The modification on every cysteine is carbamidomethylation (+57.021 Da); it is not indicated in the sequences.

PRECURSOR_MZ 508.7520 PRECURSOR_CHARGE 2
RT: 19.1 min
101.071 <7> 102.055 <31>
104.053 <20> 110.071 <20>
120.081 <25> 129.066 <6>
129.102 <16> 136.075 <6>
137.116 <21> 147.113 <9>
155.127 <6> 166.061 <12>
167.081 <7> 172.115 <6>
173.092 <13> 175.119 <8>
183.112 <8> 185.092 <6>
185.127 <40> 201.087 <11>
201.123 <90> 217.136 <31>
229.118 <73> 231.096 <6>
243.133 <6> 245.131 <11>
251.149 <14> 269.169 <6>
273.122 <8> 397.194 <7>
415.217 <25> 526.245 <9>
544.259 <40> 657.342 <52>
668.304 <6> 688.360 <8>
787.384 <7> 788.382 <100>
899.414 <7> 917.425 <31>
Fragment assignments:
y1 185.127
y3 415.217
y4 544.259
y5 657.342
y6 788.382
y7 917.425
b2 229.118
y4-H2O 526.245
y7-H2O 899.414
a2 201.123
internal-ML-CO 217.136
internal-ET 231.096
internal-LE 243.133
internal-ML 245.131
immonium E 102.055
immonium M 104.053
Putative peptide: VEMLETER[+10.0083] (secure, 99%)
PTMs: a heavy SILAC label on R8; Molecular formula: C35[13C]6H71N7[15N]4O16S; Bonds covered: 6 of 7; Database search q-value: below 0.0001; From protein: Nuclear mitotic apparatus protein 1 (NUMA1, Q14980); Protein positions: 436-443; Organism: Homo sapiens

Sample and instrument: The sample was sourced from Homo sapiens. The study seeks nuclear proteins that bind specifically to nucleosomes carrying H2A lysine 119 monoubiquitination. Immobilised unmodified H2A or H2AK119ub1 mononucleosomes were incubated with SILAC light or heavy 293T nuclear extracts, and the pull-downs were combined and analysed in forward and label-swapped reverse experiments, each in duplicate. Sample conditions: strain: HEK293T; material: nuclear extract pull-down; extract: mononucleosome pull-down, in-gel digest; bait: H2AK119ub1 mononucleosome and unmodified H2A mononucleosome mixed. Digestion was done with trypsin. Fragmentation by HCD; spectra measured on Q Exactive.